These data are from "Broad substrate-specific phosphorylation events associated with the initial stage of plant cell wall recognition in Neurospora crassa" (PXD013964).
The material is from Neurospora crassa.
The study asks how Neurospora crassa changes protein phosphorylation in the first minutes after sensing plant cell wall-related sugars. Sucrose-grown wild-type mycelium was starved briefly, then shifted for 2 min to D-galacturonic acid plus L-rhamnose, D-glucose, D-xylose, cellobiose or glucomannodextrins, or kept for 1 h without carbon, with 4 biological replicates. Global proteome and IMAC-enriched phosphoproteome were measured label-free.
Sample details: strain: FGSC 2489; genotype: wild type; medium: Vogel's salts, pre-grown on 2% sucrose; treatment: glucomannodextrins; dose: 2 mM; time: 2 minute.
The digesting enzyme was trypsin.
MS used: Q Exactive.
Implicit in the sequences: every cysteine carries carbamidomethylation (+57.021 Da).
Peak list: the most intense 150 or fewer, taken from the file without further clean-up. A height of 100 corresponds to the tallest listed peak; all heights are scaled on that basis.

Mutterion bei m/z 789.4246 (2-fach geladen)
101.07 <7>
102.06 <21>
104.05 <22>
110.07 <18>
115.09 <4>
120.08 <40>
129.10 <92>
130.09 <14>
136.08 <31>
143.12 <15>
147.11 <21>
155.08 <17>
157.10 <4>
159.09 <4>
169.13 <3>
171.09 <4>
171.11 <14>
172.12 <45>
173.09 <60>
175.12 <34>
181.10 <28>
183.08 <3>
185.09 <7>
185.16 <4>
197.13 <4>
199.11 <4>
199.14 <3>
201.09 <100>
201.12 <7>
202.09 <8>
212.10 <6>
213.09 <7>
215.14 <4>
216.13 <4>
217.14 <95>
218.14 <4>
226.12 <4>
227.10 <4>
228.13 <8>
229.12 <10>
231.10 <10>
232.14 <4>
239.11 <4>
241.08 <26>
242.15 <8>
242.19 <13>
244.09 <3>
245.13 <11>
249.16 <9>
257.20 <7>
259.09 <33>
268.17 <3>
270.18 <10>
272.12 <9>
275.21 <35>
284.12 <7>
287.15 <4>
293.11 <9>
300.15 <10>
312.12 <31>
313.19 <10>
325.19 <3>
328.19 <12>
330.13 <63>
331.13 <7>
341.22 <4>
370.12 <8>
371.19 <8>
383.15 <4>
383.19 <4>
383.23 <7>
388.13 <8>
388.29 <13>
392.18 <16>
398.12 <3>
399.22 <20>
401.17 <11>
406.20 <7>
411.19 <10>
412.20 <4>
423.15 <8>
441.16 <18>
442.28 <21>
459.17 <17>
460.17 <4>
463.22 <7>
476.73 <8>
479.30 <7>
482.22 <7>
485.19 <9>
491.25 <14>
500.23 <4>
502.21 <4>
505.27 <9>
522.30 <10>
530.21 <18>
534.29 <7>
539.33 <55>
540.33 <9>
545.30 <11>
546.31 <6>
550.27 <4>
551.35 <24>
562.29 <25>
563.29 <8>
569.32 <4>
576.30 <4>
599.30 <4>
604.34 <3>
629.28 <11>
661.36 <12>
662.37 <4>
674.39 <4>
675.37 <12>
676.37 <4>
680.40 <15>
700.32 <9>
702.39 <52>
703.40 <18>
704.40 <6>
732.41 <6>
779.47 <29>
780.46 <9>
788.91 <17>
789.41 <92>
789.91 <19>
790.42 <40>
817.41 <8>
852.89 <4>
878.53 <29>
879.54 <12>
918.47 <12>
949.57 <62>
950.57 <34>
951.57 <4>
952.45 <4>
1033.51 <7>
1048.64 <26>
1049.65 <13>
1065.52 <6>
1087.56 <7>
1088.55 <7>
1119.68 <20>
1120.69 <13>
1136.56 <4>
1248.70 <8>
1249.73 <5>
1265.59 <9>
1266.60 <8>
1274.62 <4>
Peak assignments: y1 +K at 147.11, y2 +K at 275.21, y3 +I at 388.29, y4 +Y at 551.35, y5 +E at 680.40, y6 +V at 779.47, y7 +V at 878.53, y8 +A at 949.57, y9 +V at 1048.64, y10 +A at 1119.68, b2 +AE at 201.09, b3 +E at 330.13, b4 +E at 459.17, b5 +A at 530.21, b6 +V at 629.28, b7 +A at 700.32, y1-H2O at 129.10, y1-NH3 at 130.09, y2-H2O at 257.20, b2-H2O at 183.08, b3-H2O at 312.12, b4-H2O at 441.16, a2 at 173.09, a5 at 502.21, int AVA at 242.15, int EAV at 300.15, int VVE at 328.19, int AVAV at 341.22, int EEE-H2O at 370.12, int EAVA at 371.19, int EEE at 388.13, int VEY at 392.18, int AVVE at 399.22, int EYI at 406.20, int VVEY at 491.25, int VEYI at 505.27, int EYIK at 534.29, imm. E at 102.06, imm. Y at 136.08, b2 isotope at 202.09, b3 isotope at 331.13, b4 isotope at 460.17, y7 isotope at 879.54, y8 isotope at 950.57, y8 2nd isotope at 951.57, y9 isotope at 1049.65, y10 isotope at 1120.69
Top hit: AEEEAVAVVEYIKK - 99%
Chemical formula: C71H116N16O24
Error: -0.1 ppm
Cleavages seen: 12 of 13
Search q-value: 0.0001
Protein's organism: Neurospora crassa
Observed mass: 1576.835 Da
Residues whose order the peaks leave open: A1-E2